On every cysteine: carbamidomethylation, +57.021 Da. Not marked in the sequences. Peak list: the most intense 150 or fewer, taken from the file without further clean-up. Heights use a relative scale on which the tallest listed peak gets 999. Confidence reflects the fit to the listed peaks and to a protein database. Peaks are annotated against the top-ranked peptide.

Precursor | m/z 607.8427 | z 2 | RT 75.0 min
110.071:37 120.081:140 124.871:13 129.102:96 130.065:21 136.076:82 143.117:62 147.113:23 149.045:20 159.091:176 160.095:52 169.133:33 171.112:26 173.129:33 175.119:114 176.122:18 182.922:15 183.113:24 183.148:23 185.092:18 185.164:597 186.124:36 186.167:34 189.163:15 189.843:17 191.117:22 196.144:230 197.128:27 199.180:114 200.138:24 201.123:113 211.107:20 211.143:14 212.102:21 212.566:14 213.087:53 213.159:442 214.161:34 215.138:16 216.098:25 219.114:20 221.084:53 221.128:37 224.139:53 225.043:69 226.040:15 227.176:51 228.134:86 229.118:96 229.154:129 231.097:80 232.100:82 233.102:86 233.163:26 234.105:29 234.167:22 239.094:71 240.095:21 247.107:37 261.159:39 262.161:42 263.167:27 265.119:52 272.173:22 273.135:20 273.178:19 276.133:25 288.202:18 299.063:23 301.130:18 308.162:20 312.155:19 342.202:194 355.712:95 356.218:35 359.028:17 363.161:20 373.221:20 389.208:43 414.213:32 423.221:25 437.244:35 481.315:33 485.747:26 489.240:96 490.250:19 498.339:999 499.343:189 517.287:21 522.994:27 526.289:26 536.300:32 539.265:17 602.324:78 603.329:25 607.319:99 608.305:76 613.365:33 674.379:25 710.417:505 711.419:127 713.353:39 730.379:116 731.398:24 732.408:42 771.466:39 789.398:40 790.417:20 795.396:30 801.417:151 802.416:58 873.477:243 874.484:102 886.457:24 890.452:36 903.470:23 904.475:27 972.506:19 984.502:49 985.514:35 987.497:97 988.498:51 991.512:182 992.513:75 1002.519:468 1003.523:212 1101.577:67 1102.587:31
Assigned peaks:
175.119 y_1 +R
288.202 y_2 +L
498.339 y_4 +PI
613.365 y_5 +D
710.417 y_6 +P
355.712 y_6²⁺
873.477 y_7 +Y
437.244 y_7²⁺
1002.519 y_8 +E
213.159 b_2 +IV
342.202 b_3 +E
481.315 y_4-NH3
185.164 a_2
183.148 int(PI-CO)
185.092 int(PD-CO)
199.180 int(IL-CO)
201.123 int(VE-CO)
211.107 int(VE-H2O)
211.143 int(PI)
213.087 int(PD)
227.176 int(IL)
229.118 int(VE)
423.221 int(PDPI)
136.076 immonium Y
176.122 y_1 13C
186.167 a_2 13C
214.161 b_2 13C
499.343 y_4 13C
711.419 y_6 13C
874.484 y_7 13C
1003.523 y_8 13C
Candidate sequences:
#1 IVEYPDPILR: firm
Mods: none | Molecular formula: C57H91N13O16 | Calculated monoisotopic mass: 1213.6707 Da | Mass error: +0.1 ppm | Explained intensity: 53% | Bonds covered: 7 of 9 | Precursor neutral mass: 1213.671 Da | Residues whose order the peaks leave open: I1-V2, P7-I8
Likely co-fragmented peptide: LNWAQLGAGER (2+, m/z 607.82): b_2 228.134, b_3 414.213, y_5 489.240, y_6 602.324, y_7 730.379, y_8 801.417, y_9 987.497

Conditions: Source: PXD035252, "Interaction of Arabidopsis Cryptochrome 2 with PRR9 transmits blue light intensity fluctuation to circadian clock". The sample was sourced from Arabidopsis thaliana. Experimental condition: genotype: PRR9:PRR9-GFP transgenic; material: seedlings; treatment: blue light 40 µmol m-2 s-1; time: 5 h blue light from ZT0 (ZT5); medium: MS medium with 3% sucrose; extract: GFP-Trap immunoprecipitation of PRR9-GFP, on-bead trypsin digest. enzyme=trypsin. Run on Orbitrap Fusion Lumos, fragmented with HCD.